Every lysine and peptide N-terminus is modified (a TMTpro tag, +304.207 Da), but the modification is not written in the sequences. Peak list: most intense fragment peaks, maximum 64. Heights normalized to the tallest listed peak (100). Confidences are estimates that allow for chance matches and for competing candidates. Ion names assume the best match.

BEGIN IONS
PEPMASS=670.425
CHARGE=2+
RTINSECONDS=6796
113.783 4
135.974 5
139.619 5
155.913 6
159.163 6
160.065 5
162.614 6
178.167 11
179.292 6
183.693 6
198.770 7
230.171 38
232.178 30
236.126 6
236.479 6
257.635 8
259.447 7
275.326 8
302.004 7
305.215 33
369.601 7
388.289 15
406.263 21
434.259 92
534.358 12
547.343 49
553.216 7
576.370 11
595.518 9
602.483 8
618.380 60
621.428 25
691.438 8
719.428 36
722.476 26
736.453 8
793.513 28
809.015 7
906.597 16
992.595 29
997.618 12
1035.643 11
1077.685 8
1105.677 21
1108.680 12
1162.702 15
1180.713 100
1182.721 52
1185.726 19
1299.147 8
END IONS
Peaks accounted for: y(3) +KLG 621.428; y(4) +T 722.476; y(5) +A 793.513; y(6) +L 906.597; b(1) +E 434.259; b(2) +L 547.343; b(3) +A 618.380; b(4) +T 719.428; b(5)++ +K 576.370; a(1) 406.263; a(4) 691.438; intact tag 305.215
Call: ELATKLG (confidence 95%)
Formula: C48[13C]14H108N10[15N]4O17; Matched intensity: 43%; Source protein: Large ribosomal subunit protein eL8 (Rpl7a, P12970); Residues: 260-266; Species: Mus musculus; Order not shown by the fragments: L6-G7

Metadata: In terms of species, the sample is from Mus musculus. Experimental condition: strain: Ts65Dn x B6C3F1 offspring; material: cerebral cortex synaptic fraction; extract: Triton-insoluble synaptic fraction. The protease used was trypsin. Mass spectrometer: Orbitrap Fusion.